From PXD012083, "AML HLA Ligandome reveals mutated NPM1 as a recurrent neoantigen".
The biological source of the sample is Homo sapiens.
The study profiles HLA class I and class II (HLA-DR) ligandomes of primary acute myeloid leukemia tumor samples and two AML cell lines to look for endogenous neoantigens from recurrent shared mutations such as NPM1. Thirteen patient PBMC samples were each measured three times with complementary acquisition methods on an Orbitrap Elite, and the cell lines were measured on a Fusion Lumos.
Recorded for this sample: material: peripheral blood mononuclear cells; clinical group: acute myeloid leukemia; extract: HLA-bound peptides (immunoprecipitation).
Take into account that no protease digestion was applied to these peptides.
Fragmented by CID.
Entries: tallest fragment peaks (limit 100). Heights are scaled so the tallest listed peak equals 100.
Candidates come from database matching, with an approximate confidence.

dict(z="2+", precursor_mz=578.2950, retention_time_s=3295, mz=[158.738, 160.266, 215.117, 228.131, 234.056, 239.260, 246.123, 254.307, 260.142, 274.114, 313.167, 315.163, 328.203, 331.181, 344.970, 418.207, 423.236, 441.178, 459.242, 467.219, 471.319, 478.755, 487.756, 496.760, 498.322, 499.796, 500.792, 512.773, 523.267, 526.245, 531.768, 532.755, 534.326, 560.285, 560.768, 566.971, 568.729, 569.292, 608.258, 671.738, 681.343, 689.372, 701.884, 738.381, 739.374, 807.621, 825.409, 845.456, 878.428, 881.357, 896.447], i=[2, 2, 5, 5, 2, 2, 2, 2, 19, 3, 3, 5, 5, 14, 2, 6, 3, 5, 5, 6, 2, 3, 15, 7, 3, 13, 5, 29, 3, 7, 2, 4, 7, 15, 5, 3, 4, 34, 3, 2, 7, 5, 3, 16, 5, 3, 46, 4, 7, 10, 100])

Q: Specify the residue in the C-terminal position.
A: Tyrosine, symbol Y.

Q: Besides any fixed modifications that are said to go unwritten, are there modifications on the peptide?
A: No modification to report.

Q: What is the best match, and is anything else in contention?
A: MKASGTLREY 0.99

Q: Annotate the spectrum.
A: 260.14 b(2), 313.17 b(3)-H2O, 331.18 b(3), 418.21 b(4), 423.24 b(8)++, 467.22 y(3), 478.76 b(9)-H2O++, 487.76 b(9)++, 512.77 y(9)++, 569.29 p-H2O++, 681.34 y(5), 689.37 b(7), 738.38 y(6), 825.41 y(7), 845.46 b(8), 878.43 y(8)-H2O, 896.45 y(8)

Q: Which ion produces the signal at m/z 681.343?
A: You are looking at y(5) at m/z 681.343, which corresponds to the last 5 residues (TLREY), charge 1+.

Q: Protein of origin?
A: Large ribosomal subunit protein eL20 (RPL18A, Q02543), residues 1 to 10.

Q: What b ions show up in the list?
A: b2, b3, b4, b7, b8 and b9.